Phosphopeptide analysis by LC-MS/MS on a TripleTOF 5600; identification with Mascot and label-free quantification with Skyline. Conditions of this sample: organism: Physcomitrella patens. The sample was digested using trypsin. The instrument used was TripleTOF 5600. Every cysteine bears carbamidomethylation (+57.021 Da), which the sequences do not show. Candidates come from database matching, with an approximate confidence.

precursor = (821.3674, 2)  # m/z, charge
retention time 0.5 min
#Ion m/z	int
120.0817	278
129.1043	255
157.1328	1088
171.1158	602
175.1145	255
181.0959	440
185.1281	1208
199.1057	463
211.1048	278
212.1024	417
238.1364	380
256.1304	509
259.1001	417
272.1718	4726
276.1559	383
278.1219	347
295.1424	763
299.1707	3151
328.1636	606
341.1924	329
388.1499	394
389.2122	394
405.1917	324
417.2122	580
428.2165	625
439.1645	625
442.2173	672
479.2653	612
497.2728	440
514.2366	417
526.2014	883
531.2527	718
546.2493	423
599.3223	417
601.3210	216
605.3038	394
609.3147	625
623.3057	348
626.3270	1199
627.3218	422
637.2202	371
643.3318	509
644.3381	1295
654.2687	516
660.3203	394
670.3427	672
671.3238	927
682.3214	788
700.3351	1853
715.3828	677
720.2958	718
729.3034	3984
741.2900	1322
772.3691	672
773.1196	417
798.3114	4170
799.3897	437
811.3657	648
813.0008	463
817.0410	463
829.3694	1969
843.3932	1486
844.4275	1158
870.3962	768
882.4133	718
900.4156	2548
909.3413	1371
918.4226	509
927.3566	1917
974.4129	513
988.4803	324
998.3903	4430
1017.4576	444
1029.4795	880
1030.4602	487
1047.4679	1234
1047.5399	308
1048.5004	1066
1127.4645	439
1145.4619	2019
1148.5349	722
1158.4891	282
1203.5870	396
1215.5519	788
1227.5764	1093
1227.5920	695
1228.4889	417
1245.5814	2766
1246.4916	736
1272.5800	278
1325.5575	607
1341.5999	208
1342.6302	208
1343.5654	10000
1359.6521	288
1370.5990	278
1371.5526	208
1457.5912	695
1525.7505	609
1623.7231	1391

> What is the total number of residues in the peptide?
It contains 15 residues.

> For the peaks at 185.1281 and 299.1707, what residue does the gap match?
Measured gap 114.0426 versus residue mass 114.0429: a match to asparagine (N).

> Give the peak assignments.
{"y2 +PR": 272.1718, "y3 +S(ph)": 439.1645, "y4 +S": 526.2014, "y5 +Q": 654.2687, "y6 +S": 741.2900, "y7 +G": 798.3114, "y8 +E": 927.3566, "y9 +A": 998.3903, "y10 +F": 1145.4619, "y11 +T": 1246.4916, "y12 +P": 1343.5654, "y13 +N": 1457.5912, "y13²⁺": 729.3034, "b2 +AI": 185.1281, "b3 +N": 299.1707, "b5 +PT": 497.2728, "b6 +F": 644.3381, "b7 +A": 715.3828, "b8 +E": 844.4275, "b10 +GS": 988.4803, "y3-H3PO4": 341.1924, "y7-H3PO4": 700.3351, "y8-H3PO4": 829.3694, "y8-H2O": 909.3413, "y9-H3PO4": 900.4156, "y10-H3PO4": 1047.4679, "y10-H2O": 1127.4645, "y11-H3PO4": 1148.5349, "y11-H2O": 1228.4889, "y12-H3PO4": 1245.5814, "y12-H2O": 1325.5575, "y12-H3PO4²⁺": 623.3057, "y13-H3PO4": 1359.6521, "y13-H2O²⁺": 720.2958, "b5-H2O": 479.2653, "b6-H2O": 626.3270, "b6-NH3": 627.3218, "b13-H3PO4": 1272.5800, "a2": 157.1328, "p-H3PO4²⁺": 772.3691, "internal PT-H2O": 181.0959, "internal PT": 199.1057, "internal NP": 212.1024, "internal PTFA": 417.2122, "F immonium": 120.0817}

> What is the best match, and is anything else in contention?
AINPTFAEGSQSS(ph)PR
Assignment confidence: 0.98

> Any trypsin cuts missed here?
Zero missed sites.

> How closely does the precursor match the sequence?
Calc. m/z 821.3671, error +0.4 ppm.